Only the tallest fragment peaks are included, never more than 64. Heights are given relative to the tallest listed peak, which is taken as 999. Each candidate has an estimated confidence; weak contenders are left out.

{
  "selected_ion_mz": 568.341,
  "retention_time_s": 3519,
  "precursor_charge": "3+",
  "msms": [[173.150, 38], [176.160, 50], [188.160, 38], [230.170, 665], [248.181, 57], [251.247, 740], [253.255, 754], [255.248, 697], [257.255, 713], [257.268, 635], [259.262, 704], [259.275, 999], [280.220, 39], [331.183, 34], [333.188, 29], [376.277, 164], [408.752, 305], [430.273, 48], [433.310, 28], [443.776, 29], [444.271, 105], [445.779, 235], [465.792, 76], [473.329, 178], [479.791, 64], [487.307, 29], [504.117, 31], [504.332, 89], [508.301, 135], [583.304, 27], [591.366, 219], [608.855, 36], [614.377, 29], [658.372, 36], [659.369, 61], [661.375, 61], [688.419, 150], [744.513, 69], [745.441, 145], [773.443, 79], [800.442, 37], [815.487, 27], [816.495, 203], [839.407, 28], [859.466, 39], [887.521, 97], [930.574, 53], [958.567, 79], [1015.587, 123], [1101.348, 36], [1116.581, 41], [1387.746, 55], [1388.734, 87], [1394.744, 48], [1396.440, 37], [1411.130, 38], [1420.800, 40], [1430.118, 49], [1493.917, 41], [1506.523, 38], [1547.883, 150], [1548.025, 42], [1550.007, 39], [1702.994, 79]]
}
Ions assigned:
  376.277 y1 +K[+229.1629]
  504.332 y2 +Q
  591.366 y3 +S
  688.419 y4 +P
  745.441 y5 +G
  1116.581 y10
  816.495 b4
  408.752 b4(2+)
  887.521 b5 +A
  444.271 b5(2+)
  958.567 b6 +A
  479.791 b6(2+)
  1015.587 b7 +G
  508.301 b7(2+)
  487.307 y2-NH3
  930.574 a6
  1702.994 prec
  230.170 tag ion
Peptide matches:
* [+229.1629]-K[+229.1629]GGDAAGPSQK[+229.1629], high
Mods: a TMT 6/10/11-plex tag on the N-terminus, a TMT 6/10/11-plex tag on K1 and a TMT 6/10/11-plex tag on K11; Theoretical neutral mass: 1701.9982 Da; Matched intensity: 27%; Bonds covered: 8 of 10; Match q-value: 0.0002; Organism: Mytilus galloprovincialis; Order taken from the database: G2-D4

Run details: The sample comes from Mytilus galloprovincialis. Sample details: material: oocytes; multiplexed conditions: seawater control, DMSO 1.5 M, ethylene glycol 1.5 M, each cryoprotectant with flash freezing or monitored slow freezing; fraction: 5. The sample was digested using trypsin. The mass spectrometer was LTQ Orbitrap Elite.